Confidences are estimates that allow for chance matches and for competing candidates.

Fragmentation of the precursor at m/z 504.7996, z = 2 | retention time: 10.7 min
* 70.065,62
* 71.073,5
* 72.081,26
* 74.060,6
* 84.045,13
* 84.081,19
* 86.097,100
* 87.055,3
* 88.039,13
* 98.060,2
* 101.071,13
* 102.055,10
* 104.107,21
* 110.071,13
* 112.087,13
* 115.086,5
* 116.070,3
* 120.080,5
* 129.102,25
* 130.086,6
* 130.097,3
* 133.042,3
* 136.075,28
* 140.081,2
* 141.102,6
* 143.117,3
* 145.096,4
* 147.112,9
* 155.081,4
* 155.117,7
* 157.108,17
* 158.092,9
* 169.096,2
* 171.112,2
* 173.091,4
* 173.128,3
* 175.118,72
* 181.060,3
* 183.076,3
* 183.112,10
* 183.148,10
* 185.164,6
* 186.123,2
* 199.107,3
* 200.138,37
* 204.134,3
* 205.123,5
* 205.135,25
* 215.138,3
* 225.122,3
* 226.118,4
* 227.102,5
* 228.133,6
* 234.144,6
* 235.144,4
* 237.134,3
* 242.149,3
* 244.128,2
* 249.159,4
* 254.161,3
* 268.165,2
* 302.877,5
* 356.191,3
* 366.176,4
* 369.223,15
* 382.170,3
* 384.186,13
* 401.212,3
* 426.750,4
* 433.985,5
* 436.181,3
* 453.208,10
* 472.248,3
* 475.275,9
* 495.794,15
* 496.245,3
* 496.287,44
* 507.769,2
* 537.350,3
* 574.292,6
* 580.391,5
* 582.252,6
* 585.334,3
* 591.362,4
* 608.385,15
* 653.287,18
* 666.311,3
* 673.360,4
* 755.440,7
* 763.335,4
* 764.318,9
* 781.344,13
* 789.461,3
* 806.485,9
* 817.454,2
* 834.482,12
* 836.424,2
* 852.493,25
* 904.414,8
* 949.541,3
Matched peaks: y1 +R = 175.12, y3 +PE = 401.21, y4 +A = 472.25, y5 +L = 585.33, y7 +GL = 755.44, y8 +P = 852.49, y8++ = 426.75, b2 +RP = 254.16, b5 +GLL = 537.35, b6 +A = 608.39, b8 +PE = 834.48, y1-H2O = 157.11, y1-NH3 = 158.09, y3-NH3 = 384.19, b2-NH3 = 237.13, b6-NH3 = 591.36, b8-NH3 = 817.45, a6 = 580.39, a8 = 806.49, p-H2O++ = 495.79, p-NH3++ = 496.29, int(AP-CO) = 141.10, int(GL-CO) = 143.12, int(PG) = 155.08, int(AP) = 169.10, int(GL) = 171.11, int(PE-CO) = 199.11, int(PE) = 227.10, int(PGL) = 268.17, imm. P = 70.07, imm. E-H2O = 84.05, imm. L/I = 86.10, imm. E = 102.06, imm. R-NH3 = 112.09
Hits:
  RPGLLAPER (prob. 99%)
Mods: none
Theoretical neutral mass: 1007.5876 Da
Precursor mass error: -2.9 ppm
Backbone bonds with an ion: 6 of 8
Neutral mass: 1007.585 Da
Order taken from the database: G3-L4, P7-E8
Likely interfering peptide: NLQAEYDR, charge 2, m/z 504.74; its peaks: b2 = 228.13, b3 = 356.19, y3 = 453.21, y4 = 582.25, y5 = 653.29, y6 = 781.34

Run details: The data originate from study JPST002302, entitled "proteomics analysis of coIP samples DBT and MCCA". Sample organism: Mus musculus. The sample: genotype: wild type; treatment: anti-MCCA antibody pull-down. The digesting enzyme was trypsin. Which instrument and fragmentation? Q Exactive and HCD.